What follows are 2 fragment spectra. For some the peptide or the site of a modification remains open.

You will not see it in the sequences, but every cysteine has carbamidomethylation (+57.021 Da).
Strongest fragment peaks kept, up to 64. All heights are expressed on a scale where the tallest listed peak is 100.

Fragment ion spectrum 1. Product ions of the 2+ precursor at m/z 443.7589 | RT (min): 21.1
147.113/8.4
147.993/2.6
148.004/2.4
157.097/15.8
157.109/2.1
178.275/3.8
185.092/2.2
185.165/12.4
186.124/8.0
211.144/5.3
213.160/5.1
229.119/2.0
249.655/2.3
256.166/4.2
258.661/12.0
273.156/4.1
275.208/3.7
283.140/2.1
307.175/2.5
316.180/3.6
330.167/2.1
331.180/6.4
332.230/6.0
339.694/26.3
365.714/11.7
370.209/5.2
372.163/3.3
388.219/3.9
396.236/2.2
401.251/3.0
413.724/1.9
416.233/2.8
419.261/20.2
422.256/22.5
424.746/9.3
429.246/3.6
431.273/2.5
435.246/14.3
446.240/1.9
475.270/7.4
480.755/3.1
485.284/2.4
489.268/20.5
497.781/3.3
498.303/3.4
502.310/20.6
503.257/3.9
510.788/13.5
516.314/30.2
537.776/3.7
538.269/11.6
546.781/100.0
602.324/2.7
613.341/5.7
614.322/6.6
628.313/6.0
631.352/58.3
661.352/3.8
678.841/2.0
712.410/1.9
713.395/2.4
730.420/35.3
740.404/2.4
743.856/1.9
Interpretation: [+43.0058]-LVEARQK
Estimated probability: 0.70
Fragment annotation: {"y1": 147.113, "b1": 157.097, "b2": 256.166, "y5-H2O^2+": 307.175, "y5^2+": 316.180, "y6^2+": 365.714, "y3": 431.273, "precursor-NH3^2+": 435.246, "y4-NH3": 485.284, "y4": 502.310, "y5-H2O": 613.341, "y5-NH3": 614.322, "y5": 631.352, "y6-H2O": 712.410, "y6-NH3": 713.395, "y6": 730.420, "b6": 740.404}

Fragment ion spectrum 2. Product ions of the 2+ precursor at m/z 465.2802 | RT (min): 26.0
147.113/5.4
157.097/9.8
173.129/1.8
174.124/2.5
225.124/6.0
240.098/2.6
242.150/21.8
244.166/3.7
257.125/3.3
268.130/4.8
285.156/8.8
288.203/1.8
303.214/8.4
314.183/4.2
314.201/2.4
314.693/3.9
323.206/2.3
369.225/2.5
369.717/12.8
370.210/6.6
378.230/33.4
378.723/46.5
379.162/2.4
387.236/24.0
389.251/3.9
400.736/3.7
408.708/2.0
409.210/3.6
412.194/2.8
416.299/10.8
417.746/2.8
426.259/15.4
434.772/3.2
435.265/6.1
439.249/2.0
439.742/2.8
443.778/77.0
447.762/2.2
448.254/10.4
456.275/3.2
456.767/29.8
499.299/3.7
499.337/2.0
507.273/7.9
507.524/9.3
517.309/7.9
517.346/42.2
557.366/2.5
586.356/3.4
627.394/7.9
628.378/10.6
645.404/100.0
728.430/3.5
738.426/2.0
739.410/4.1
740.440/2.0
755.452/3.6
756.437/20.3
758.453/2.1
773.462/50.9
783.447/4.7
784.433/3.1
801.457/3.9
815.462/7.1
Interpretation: [+43.0058]-LQQTLRK
Estimated probability: 0.80
Fragment annotation: {"y1": 147.113, "b1": 157.097, "int. QQ": 257.125, "b2-NH3": 268.130, "b2": 285.156, "y2": 303.214, "y5-H2O^2+": 314.201, "y5-NH3^2+": 314.693, "y5^2+": 323.206, "y6-H2O^2+": 378.230, "y6-NH3^2+": 378.723, "y6^2+": 387.236, "y3": 416.299, "precursor-H2O^2+": 456.275, "precursor-NH3^2+": 456.767, "int. QTLR": 499.299, "y4-H2O": 499.337, "y4": 517.346, "y5-H2O": 627.394, "y5-NH3": 628.378, "y5": 645.404, "y6-H2O": 755.452, "y6-NH3": 756.437, "y6": 773.462, "b6": 783.447}

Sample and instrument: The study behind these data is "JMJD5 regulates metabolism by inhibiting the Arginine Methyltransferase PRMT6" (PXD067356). The study's record names Homo sapiens and Mus musculus. PAC digest on HILIC beads (KingFisher) with trypsin; nanoLC on 25 cm Aurora C18 column, 70 min gradient; Orbitrap Fusion Lumos, DIA mode (45 windows). Proteins were digested with trypsin. Acquisition: HCD on Orbitrap Fusion Lumos.